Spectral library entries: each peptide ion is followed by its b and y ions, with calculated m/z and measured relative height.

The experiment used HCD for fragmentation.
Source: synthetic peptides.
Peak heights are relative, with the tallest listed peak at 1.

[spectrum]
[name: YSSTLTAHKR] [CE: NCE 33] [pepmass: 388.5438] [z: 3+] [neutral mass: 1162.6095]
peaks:
- Masse 175.119, Int. 1.00 <y1>
- Masse 612.358, Int. 0.69 <y5>
- Masse 511.310, Int. 0.31 <y4>
- Masse 725.442, Int. 0.26 <y6>
- Masse 440.273, Int. 0.17 <y3>
- Masse 457.264, Int. 0.16 <y8 2+>
- Masse 500.780, Int. 0.12 <y9 2+>
- Masse 363.224, Int. 0.12 <y6 2+>
- Masse 303.214, Int. 0.11 <y2>
- Masse 306.682, Int. 0.11 <y5 2+>
- Masse 826.489, Int. 0.10 <y7>
- Masse 220.640, Int. 0.08 <y3 2+>
- Masse 413.748, Int. 0.08 <y7 2+>
- Masse 251.103, Int. 0.07 <b2>

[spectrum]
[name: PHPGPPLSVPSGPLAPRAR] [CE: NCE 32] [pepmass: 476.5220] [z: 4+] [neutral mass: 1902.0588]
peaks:
- Masse 511.299, Int. 1.00 <y10 2+>
- Masse 341.202, Int. 0.21 <y10 3+>
- Masse 175.119, Int. 0.21 <y1>
- Masse 462.772, Int. 0.17 <y9 2+>
- Masse 604.349, Int. 0.12 <y12 2+>
- Masse 235.119, Int. 0.09 <b2>
- Masse 292.153, Int. 0.07 <b6 2+>
- Masse 419.256, Int. 0.07 <y8 2+>
- Masse 486.246, Int. 0.06 <b5>
- Masse 783.415, Int. 0.06 <b8>
- Masse 389.193, Int. 0.05 <b4>
- Masse 392.211, Int. 0.04 <b8 2+>
- Masse 882.483, Int. 0.04 <b9>
- Masse 560.833, Int. 0.04 <y11 2+>
- Masse 243.627, Int. 0.03 <b5 2+>
- Masse 696.383, Int. 0.03 <b7>
- Masse 390.746, Int. 0.03 <y7 2+>
- Masse 348.695, Int. 0.02 <b7 2+>
- Masse 499.310, Int. 0.01 <y4>
- Masse 903.510, Int. 0.01 <y18 2+>

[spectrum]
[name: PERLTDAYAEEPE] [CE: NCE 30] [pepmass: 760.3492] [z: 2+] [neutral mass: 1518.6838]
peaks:
- Masse 245.113, Int. 1.00 <y2>
- Masse 1275.585, Int. 0.33 <b11>
- Masse 1146.543, Int. 0.11 <b10>
- Masse 946.463, Int. 0.08 <b8>
- Masse 712.362, Int. 0.08 <b6>
- Masse 1017.500, Int. 0.07 <b9>
- Masse 148.060, Int. 0.05 <y1>
- Masse 573.775, Int. 0.05 <b10 2+>
- Masse 783.400, Int. 0.05 <b7>
- Masse 509.254, Int. 0.05 <b9 2+>
- Masse 473.735, Int. 0.05 <b8 2+>
- Masse 227.103, Int. 0.02 <b2>
- Masse 638.296, Int. 0.02 <b11 2+>
- Masse 392.203, Int. 0.02 <b7 2+>
- Masse 374.156, Int. 0.02 <y3>
- Masse 597.336, Int. 0.01 <b5>
- Masse 383.204, Int. 0.01 <b3>
- Masse 496.288, Int. 0.01 <b4>
- Masse 356.685, Int. 0.01 <b6 2+>
- Masse 686.823, Int. 0.01 <b12 2+>
- Masse 503.198, Int. 0.01 <y4>

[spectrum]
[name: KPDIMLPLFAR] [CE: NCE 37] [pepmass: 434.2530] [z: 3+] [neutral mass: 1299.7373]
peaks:
- Masse 603.361, Int. 1.00 <y5>
- Masse 393.224, Int. 0.75 <y3>
- Masse 506.309, Int. 0.61 <y4>
- Masse 585.307, Int. 0.54 <b5>
- Masse 175.119, Int. 0.37 <y1>
- Masse 454.266, Int. 0.36 <b4>
- Masse 698.391, Int. 0.30 <b6>
- Masse 226.155, Int. 0.12 <b2>
- Masse 302.184, Int. 0.12 <y5 2+>
- Masse 246.156, Int. 0.12 <y2>
- Masse 341.182, Int. 0.10 <b3>
- Masse 716.445, Int. 0.03 <y6>

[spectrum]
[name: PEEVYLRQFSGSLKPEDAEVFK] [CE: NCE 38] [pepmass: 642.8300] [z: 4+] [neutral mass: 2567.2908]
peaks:
- Masse 227.103, Int. 1.00 <b2>
- Masse 294.181, Int. 0.83 <y2>
- Masse 934.452, Int. 0.74 <y8>
- Masse 147.113, Int. 0.68 <y1>
- Masse 356.145, Int. 0.49 <b3>
- Masse 467.729, Int. 0.44 <y8 2+>
- Masse 708.356, Int. 0.25 <y6>
- Masse 837.399, Int. 0.21 <y7>
- Masse 455.214, Int. 0.18 <b4>
- Masse 593.329, Int. 0.17 <y5>
- Masse 393.250, Int. 0.14 <y3>
- Masse 197.128, Int. 0.13 <y3 2+>
- Masse 887.462, Int. 0.08 <b7>
- Masse 781.406, Int. 0.08 <y20 3+>
- Masse 1062.547, Int. 0.06 <y9>
- Masse 1393.675, Int. 0.06 <b12>
- Masse 508.264, Int. 0.06 <b8 2+>
- Masse 697.341, Int. 0.06 <b12 2+>
- Masse 625.314, Int. 0.05 <b10 2+>
- Masse 522.292, Int. 0.05 <y4>
- Masse 824.420, Int. 0.04 <y21 3+>
- Masse 731.361, Int. 0.04 <b6>
- Masse 659.330, Int. 0.04 <b17 3+>

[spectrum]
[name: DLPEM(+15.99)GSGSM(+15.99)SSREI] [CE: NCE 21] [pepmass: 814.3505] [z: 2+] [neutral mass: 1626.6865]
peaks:
- Masse 700.295, Int. 1.00 <y13 2+>
- Masse 748.803, Int. 0.03 <b14 2+>
- Masse 1026.452, Int. 0.03 <y10>
- Masse 882.399, Int. 0.02 <y8>
- Masse 756.837, Int. 0.01 <y14 2+>
- Masse 591.310, Int. 0.01 <y5>
- Masse 229.118, Int. 0.01 <b2>
- Masse 1173.487, Int. 0.01 <y11>
- Masse 602.249, Int. 0.01 <b5>
- Masse 684.282, Int. 0.01 <b13 2+>
- Masse 969.431, Int. 0.01 <y9>
- Masse 1399.583, Int. 0.01 <y13>
- Masse 417.246, Int. 0.01 <y3>
- Masse 746.303, Int. 0.01 <b7>
- Masse 455.214, Int. 0.01 <b4>
- Masse 504.278, Int. 0.01 <y4>
- Masse 659.271, Int. 0.01 <b6>
- Masse 825.377, Int. 0.01 <y7>
- Masse 738.345, Int. 0.01 <y6>
- Masse 587.247, Int. 0.01 <y11 2+>
- Masse 326.171, Int. 0.01 <b3>
- Masse 1302.530, Int. 0.01 <y12>
- Masse 1037.391, Int. 0.01 <b10>
- Masse 890.356, Int. 0.01 <b9>
- Masse 803.324, Int. 0.01 <b8>
- Masse 1124.423, Int. 0.01 <b11>
- Masse 261.145, Int. 0.01 <y2>
- Masse 1211.455, Int. 0.01 <b12>
- Masse 1367.557, Int. 0.01 <b13>
- Masse 651.769, Int. 0.01 <y12 2+>

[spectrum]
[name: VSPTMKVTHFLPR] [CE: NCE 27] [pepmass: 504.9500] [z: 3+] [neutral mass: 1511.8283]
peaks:
- Masse 663.871, Int. 1.00 <y11 2+>
- Masse 532.324, Int. 0.24 <y4>
- Masse 615.345, Int. 0.23 <y10 2+>
- Masse 707.387, Int. 0.20 <y12 2+>
- Masse 187.108, Int. 0.20 <b2>
- Masse 564.821, Int. 0.16 <y9 2+>
- Masse 770.431, Int. 0.08 <y6>
- Masse 869.499, Int. 0.06 <y7>
- Masse 385.256, Int. 0.04 <y3>
- Masse 272.172, Int. 0.04 <y2>
- Masse 335.195, Int. 0.04 <y5 2+>
- Masse 669.383, Int. 0.03 <y5>
- Masse 621.339, Int. 0.03 <b11 2+>
- Masse 175.119, Int. 0.03 <y1>
- Masse 997.594, Int. 0.02 <y8>
- Masse 435.253, Int. 0.02 <y7 2+>
- Masse 644.344, Int. 0.01 <b6>
- Masse 385.719, Int. 0.01 <y6 2+>
- Masse 1128.635, Int. 0.01 <y9>

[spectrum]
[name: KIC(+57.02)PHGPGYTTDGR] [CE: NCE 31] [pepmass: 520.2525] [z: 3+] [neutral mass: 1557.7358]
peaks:
- Masse 530.744, Int. 1.00 <y10 2+>
- Masse 232.140, Int. 0.90 <y2>
- Masse 549.263, Int. 0.75 <y5>
- Masse 923.422, Int. 0.66 <y9>
- Masse 769.348, Int. 0.61 <y7>
- Masse 715.828, Int. 0.60 <y13 2+>
- Masse 659.286, Int. 0.56 <y12 2+>
- Masse 433.704, Int. 0.55 <y8 2+>
- Masse 866.400, Int. 0.54 <y8>
- Masse 579.270, Int. 0.50 <y11 2+>
- Masse 347.179, Int. 0.42 <b6 2+>
- Masse 448.215, Int. 0.31 <y4>
- Masse 636.329, Int. 0.27 <b5>
- Masse 462.215, Int. 0.24 <y9 2+>
- Masse 318.668, Int. 0.20 <b5 2+>
- Masse 693.350, Int. 0.19 <b6>
- Masse 664.309, Int. 0.18 <b12 2+>
- Masse 712.326, Int. 0.12 <y6>
- Masse 1157.533, Int. 0.12 <y11>
- Masse 402.217, Int. 0.12 <b3>
- Masse 424.216, Int. 0.11 <b8 2+>
- Masse 505.747, Int. 0.11 <b9 2+>
- Masse 556.271, Int. 0.07 <b10 2+>
- Masse 1060.481, Int. 0.07 <y10>
- Masse 242.186, Int. 0.06 <b2>
- Masse 175.119, Int. 0.06 <y1>